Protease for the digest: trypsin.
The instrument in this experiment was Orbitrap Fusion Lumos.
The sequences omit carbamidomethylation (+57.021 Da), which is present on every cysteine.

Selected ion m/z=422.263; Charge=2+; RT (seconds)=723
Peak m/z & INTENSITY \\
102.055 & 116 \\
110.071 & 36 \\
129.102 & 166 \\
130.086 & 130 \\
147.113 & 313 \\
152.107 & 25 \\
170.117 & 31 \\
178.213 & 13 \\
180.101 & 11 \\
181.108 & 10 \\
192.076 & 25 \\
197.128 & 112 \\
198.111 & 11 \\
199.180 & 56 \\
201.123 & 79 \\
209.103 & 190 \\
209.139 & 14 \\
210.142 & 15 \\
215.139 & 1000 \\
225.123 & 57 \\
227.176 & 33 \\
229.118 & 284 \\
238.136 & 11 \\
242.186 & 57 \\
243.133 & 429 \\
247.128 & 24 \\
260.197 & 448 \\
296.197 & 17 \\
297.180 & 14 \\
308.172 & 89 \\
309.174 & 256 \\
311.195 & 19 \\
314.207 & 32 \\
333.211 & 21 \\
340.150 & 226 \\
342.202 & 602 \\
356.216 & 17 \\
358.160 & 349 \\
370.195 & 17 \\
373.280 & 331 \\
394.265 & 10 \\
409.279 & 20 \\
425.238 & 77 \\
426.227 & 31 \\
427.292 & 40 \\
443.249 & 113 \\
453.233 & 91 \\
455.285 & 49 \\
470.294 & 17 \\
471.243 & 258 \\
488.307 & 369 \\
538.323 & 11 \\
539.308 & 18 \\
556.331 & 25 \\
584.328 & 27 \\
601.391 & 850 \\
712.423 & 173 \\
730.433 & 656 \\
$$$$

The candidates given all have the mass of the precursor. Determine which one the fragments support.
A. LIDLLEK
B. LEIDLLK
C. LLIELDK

Answer: B
b and y ion matches: 6 for A, 10 for B and 4 for C.

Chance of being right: 90%
Other contenders: IEIDLLK 10%
Peak assignments (first sequence):
  102.055 immonium E
  129.102 y(1)-H2O
  130.086 y(1)-NH3
  147.113 y(1)
  199.180 int(LL-CO)
  201.123 int(ID-CO)
  215.139 a(2)
  225.123 b(2)-H2O
  227.176 int(LL)
  229.118 int(ID)
  242.186 y(2)-H2O
  243.133 b(2)
  260.197 y(2)
  340.150 int(EID-H2O)
  342.202 int(IDL)
  356.216 b(3)
  358.160 int(EID)
  373.280 y(3)
  443.249 a(4)
  453.233 b(4)-H2O
  455.285 int(IDLL)
  470.294 y(4)-H2O
  471.243 b(4)
  488.307 y(4)
  556.331 a(5)
  584.328 b(5)
  601.391 y(5)
  712.423 y(6)-H2O
  730.433 y(6)